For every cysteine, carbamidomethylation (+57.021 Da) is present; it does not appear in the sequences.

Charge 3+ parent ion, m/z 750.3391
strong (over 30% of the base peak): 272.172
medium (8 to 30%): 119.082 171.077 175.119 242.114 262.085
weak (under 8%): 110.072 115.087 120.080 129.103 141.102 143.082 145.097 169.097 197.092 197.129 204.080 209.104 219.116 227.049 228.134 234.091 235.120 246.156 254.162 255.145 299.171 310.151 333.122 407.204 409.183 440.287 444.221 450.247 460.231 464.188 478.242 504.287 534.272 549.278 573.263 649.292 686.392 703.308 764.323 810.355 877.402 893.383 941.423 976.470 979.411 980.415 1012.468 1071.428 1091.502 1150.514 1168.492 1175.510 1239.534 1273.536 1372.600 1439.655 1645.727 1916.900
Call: TCAPATHAPHNDVLDDFDPR
Conf.: near certain, 99%
PTMs: only the fixed ones; Elemental formula: C95H141N29O33S; Theoretical neutral mass: 2247.9967 Da; Share of listed intensity explained: 61%; Cleavages seen: 11 of 19; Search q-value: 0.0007; Precursor neutral mass: 2247.995 Da; Order not fixed by the main ion series: T1-C2, P4-A8, P9-N11, F17-D18
Peak labels:
* 110.072 = immonium H
* 120.080 = immonium F
* 141.102 = internal AP-CO
* 169.097 = internal AP
* 175.119 = y1
* 209.104 = internal HA
* 234.091 = a2
* 235.120 = internal PH
* 254.162 = y2-H2O
* 255.145 = y2-NH3
* 262.085 = b2
* 272.172 = y2
* 310.151 = internal ATH
* 333.122 = b3
* 407.204 = internal PATH
* 464.188 = internal PHND
* 478.242 = internal PATHA
* 534.272 = y4
* 649.292 = y5
* 764.323 = y6
* 810.355 = b8
* 877.402 = y7
* 976.470 = y8
* 980.415 = b18-H2O²⁺
* 1091.502 = y9
* 1273.536 = b12
* 1372.600 = b13
* 1439.655 = y12
* 1916.900 = y17

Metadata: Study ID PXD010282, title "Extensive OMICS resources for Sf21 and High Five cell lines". Organisms in this study: Spodoptera frugiperda and Trichoplusia ni. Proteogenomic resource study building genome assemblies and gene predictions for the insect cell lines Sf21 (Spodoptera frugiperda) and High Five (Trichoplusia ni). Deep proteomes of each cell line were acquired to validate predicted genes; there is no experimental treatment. Recorded for this sample: strain: Sf21; material: cells; extract: tryptic peptides, high pH reversed-phase prefractionated; method: MaxQuant Andromeda peak list, HCD FTMS. The digest was prepared with trypsin. Fragment peaks have been charge-reduced to 1+ wherever their charge could be determined.